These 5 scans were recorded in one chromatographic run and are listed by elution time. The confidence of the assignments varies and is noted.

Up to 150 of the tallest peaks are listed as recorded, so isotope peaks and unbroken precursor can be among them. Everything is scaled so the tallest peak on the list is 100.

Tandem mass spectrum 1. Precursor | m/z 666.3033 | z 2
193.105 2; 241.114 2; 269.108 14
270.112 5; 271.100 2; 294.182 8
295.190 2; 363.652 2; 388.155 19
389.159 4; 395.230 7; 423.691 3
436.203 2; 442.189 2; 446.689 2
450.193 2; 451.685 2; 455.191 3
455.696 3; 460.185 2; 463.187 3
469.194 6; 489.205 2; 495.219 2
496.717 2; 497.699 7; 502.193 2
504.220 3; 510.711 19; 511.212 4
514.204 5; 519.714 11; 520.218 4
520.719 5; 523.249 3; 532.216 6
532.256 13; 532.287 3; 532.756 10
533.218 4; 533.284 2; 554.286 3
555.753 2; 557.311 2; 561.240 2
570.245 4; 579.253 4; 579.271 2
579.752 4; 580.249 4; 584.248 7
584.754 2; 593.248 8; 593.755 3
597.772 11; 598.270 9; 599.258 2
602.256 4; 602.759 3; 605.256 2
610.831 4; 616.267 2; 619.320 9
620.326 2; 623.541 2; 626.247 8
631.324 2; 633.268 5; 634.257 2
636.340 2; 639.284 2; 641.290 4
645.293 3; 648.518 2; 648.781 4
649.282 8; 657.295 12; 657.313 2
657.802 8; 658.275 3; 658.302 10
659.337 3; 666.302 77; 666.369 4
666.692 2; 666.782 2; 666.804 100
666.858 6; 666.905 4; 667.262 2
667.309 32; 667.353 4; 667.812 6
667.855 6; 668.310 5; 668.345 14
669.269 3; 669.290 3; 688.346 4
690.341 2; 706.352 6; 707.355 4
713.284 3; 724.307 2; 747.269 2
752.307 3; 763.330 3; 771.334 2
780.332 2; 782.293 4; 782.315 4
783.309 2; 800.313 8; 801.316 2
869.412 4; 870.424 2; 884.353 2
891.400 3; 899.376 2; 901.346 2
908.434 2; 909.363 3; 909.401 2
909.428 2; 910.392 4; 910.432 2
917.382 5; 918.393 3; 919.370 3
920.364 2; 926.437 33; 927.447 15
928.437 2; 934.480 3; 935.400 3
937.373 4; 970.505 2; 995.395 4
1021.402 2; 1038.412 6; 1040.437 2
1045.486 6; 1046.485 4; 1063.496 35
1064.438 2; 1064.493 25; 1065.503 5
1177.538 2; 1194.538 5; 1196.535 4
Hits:
#1 HMHGYSSHTFK (moderate, 75%)
#2 something unlisted (very weak, 25%)
Identified fragments: 241.114 a2; 269.108 b2; 270.112 b2 iso1; 294.182 y2; 388.155 b3-H2O; 389.159 b3-H2O iso1; 395.230 y3; 460.185 b8-H2O^2+; 463.187 b4; 469.194 b8^2+; 510.711 b9-H2O^2+; 511.212 b9-H2O^2+ iso1; 519.714 b9^2+; 520.218 b9^2+ iso1; 520.719 b9^2+ iso2; 523.249 y9-H2O^2+; 532.256 y9^2+; 532.287 y4; 532.756 y9^2+ iso1; 584.248 b10-H2O^2+; 584.754 b10-H2O^2+ iso1; 593.248 b10^2+; 593.755 b10^2+ iso1; 597.772 y10^2+; 598.270 y10^2+ iso1; 619.320 y5; 620.326 y5 iso1; 626.247 b5; 657.295 precursor-H2O^2+; 657.802 precursor-H2O^2+ iso1; 658.302 precursor-H2O^2+ iso2; 666.302 precursor^2+; 688.346 y6-H2O; 706.352 y6; 707.355 y6 iso1; 713.284 b6; 800.313 b7; 801.316 b7 iso1; 869.412 y7; 908.434 y8-H2O; 919.370 b8-H2O; 926.437 y8; 927.447 y8 iso1; 937.373 b8; 1038.412 b9; 1045.486 y9-H2O; 1046.485 y9-H2O iso1; 1063.496 y9; 1064.493 y9 iso1; 1065.503 y9 iso2; 1194.538 y10

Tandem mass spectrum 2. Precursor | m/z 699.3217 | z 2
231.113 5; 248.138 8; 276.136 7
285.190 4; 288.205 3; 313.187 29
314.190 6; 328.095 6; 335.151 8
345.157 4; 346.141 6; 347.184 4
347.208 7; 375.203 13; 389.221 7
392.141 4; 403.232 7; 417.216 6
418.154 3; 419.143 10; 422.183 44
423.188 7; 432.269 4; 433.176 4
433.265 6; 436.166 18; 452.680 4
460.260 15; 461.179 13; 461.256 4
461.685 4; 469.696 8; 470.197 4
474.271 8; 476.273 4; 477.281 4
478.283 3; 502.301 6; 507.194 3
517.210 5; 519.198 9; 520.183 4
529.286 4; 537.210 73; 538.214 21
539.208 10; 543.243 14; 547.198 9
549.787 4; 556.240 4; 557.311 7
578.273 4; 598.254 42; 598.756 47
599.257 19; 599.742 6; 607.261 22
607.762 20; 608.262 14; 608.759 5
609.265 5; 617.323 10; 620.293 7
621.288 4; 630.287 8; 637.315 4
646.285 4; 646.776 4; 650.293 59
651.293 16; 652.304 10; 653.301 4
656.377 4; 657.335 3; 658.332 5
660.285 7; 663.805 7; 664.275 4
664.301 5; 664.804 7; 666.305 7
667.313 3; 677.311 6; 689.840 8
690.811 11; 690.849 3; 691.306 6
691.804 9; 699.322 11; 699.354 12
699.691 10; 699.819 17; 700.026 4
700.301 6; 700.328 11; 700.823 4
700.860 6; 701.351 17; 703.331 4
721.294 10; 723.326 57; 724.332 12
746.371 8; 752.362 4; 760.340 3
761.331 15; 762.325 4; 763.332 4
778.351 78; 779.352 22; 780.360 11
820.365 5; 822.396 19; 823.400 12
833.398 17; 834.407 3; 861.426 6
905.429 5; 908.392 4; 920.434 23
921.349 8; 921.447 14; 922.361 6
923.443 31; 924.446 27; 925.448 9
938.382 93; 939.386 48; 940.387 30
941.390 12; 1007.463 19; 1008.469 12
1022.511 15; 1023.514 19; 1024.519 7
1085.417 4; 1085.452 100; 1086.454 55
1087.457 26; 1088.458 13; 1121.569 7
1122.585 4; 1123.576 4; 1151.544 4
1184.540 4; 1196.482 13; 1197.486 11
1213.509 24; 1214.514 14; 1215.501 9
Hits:
#1 ALQFC[Carbamidomethyl]QIDSC[Carbamidomethyl]R (very strong, 99%)
Elemental formula: C57H92N18O19S2
Calculated mass: 1396.6228 Da
Matched intensity: 61%
Identified fragments: 248.138 int. QF-CO; 276.136 int. QF; 285.190 a3; 313.187 b3; 314.190 b3 iso1; 335.151 y2; 389.221 int. LQF; 422.183 y3; 423.188 y3 iso1; 436.166 int. QFC[Carbamidomethyl]; 460.260 b4; 461.179 y7-NH3^2+; 461.685 y7-NH3^2+ iso1; 469.696 y7^2+; 470.197 y7^2+ iso1; 517.210 int. C[Carbamidomethyl]QID; 519.198 y4-H2O; 520.183 y4-NH3; 537.210 y4; 538.214 y4 iso1; 598.254 y9-H2O^2+; 598.756 y9-NH3^2+; 599.257 y9-NH3^2+ iso1; 607.261 y9^2+; 607.762 y9^2+ iso1; 608.262 y9^2+ iso2; 608.759 y9^2+ iso3; 620.293 b5; 650.293 y5; 651.293 y5 iso1; 663.805 y10^2+; 664.301 y10^2+ iso1; 664.804 y10^2+ iso2; 690.811 precursor-NH3^2+; 699.322 precursor^2+; 699.819 precursor^2+ iso1; 760.340 y6-H2O; 761.331 y6-NH3; 778.351 y6; 779.352 y6 iso1; 780.360 y6 iso2; 861.426 b7; 921.349 y7-NH3; 938.382 y7; 939.386 y7 iso1; 940.387 y7 iso2; 941.390 y7 iso3; 1085.452 y8; 1086.454 y8 iso1; 1087.457 y8 iso2; 1088.458 y8 iso3; 1196.482 y9-NH3; 1197.486 y9-NH3 iso1; 1213.509 y9; 1214.514 y9 iso1

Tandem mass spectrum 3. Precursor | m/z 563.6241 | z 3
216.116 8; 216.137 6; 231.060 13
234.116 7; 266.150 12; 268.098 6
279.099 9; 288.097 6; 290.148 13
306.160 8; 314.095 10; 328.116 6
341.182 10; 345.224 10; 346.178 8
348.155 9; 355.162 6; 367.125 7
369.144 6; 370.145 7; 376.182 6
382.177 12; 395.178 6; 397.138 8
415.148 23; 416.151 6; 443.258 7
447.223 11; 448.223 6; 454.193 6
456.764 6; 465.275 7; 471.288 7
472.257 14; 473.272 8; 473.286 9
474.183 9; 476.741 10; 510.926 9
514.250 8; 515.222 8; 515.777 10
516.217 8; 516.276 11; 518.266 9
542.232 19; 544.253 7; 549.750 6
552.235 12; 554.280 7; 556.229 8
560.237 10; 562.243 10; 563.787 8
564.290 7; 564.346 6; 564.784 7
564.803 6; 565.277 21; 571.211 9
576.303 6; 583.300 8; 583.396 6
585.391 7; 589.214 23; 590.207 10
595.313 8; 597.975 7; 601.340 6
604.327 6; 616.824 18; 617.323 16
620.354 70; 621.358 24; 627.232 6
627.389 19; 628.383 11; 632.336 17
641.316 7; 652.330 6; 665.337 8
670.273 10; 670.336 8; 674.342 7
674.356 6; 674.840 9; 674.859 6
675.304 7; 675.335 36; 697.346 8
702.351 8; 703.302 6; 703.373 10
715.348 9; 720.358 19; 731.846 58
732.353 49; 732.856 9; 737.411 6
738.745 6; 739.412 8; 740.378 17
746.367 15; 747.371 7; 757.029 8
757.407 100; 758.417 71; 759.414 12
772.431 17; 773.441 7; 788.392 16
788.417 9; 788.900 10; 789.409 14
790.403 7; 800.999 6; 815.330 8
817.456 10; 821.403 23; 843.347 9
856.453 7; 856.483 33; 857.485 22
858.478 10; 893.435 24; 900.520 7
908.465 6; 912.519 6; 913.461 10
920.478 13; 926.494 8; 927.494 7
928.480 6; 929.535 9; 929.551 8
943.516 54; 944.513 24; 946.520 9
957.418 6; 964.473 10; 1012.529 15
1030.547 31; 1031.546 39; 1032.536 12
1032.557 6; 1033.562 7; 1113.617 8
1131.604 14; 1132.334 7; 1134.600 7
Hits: no reliable match

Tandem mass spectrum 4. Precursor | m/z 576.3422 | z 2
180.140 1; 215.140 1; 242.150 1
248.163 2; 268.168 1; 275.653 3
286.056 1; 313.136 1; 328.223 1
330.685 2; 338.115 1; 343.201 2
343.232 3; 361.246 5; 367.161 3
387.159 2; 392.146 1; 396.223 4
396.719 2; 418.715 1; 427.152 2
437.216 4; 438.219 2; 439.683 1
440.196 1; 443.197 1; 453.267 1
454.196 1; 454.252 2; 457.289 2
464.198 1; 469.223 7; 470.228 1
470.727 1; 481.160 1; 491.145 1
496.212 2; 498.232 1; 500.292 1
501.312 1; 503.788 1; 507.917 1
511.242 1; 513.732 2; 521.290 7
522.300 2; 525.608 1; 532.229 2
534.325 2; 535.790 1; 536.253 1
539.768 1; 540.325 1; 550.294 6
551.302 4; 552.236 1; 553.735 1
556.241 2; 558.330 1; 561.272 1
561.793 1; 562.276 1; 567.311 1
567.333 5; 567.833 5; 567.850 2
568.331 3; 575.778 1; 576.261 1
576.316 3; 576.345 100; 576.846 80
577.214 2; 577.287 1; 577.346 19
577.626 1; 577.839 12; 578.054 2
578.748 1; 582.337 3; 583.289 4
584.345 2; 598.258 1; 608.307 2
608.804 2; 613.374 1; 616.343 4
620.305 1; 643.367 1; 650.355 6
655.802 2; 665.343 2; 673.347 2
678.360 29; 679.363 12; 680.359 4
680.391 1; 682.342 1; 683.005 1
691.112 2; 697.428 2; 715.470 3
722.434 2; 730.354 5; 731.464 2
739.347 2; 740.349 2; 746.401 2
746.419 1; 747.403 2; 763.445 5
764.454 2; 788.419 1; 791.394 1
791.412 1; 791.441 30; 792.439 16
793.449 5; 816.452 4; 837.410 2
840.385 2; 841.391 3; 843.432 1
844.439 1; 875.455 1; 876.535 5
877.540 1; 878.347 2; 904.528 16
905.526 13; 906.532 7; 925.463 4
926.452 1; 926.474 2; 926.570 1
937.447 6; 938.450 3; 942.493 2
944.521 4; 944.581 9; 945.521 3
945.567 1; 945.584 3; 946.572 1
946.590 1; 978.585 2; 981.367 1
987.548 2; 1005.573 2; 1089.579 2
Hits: no peptide assigned

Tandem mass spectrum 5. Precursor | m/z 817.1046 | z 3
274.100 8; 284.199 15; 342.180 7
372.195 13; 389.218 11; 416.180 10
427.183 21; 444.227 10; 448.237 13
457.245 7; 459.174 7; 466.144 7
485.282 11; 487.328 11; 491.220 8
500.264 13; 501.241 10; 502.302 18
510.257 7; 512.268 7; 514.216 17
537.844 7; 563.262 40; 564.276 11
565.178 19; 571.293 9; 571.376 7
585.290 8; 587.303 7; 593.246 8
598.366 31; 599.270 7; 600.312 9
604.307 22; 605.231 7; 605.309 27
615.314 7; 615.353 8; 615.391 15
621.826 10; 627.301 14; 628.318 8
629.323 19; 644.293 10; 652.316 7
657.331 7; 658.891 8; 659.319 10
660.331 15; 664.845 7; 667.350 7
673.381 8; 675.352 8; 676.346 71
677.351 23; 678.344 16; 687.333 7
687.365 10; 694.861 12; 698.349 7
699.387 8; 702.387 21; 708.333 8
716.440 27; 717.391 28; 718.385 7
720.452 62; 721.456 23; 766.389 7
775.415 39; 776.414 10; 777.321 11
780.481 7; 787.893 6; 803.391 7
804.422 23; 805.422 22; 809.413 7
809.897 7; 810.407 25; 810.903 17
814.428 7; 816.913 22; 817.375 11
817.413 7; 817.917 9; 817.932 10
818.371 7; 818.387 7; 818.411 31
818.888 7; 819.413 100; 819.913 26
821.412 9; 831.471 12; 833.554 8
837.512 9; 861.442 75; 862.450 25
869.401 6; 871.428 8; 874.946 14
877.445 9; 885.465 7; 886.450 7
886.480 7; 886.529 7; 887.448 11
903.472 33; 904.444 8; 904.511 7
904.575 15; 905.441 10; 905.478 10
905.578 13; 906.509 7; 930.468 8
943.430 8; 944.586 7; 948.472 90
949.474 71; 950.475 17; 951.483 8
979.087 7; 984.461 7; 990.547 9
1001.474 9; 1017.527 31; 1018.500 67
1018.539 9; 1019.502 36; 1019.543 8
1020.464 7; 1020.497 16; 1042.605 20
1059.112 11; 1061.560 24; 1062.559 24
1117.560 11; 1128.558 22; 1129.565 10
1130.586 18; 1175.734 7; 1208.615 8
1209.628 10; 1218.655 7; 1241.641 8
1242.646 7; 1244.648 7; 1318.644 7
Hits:
#1 QIFLLTDGEISNVNEVLN[Deamidated]LC[Carbamidomethyl]R isolated at M+1 (moderate, 65%)
#2 something unlisted (very weak, 35%)
Identified fragments: 372.195 b3-NH3; 389.218 b3; 444.227 y7-NH3^2+; 448.237 y3; 485.282 b4-NH3; 487.328 int. IFLL; 501.241 y8-NH3^2+; 502.302 b4; 563.262 y4; 598.366 b5-NH3; 615.391 b5; 659.319 y5-NH3; 676.346 y5; 677.351 y5 iso1; 716.440 b6; 775.415 y6; 776.414 y6 iso1; 809.413 y14^2+; 814.428 b7-NH3; 831.471 b7; 886.450 y7-H2O; 887.448 y7-NH3; 904.444 y7; 905.441 y7 iso1; 1001.474 y8-NH3; 1017.527 b9; 1018.500 y8; 1018.539 b9 iso1; 1019.502 y8 iso1; 1019.543 b9 iso2; 1020.497 y8 iso2; 1117.560 y9; 1318.644 y11

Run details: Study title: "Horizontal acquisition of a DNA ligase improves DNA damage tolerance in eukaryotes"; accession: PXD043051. Taxonomy: Adineta vaga. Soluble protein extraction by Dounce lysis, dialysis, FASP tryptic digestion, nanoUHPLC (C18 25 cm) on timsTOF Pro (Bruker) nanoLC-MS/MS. Sample conditions: material: whole animal soluble protein extract. Peptides were generated by digestion with trypsin. The instrument used was timsTOF Pro.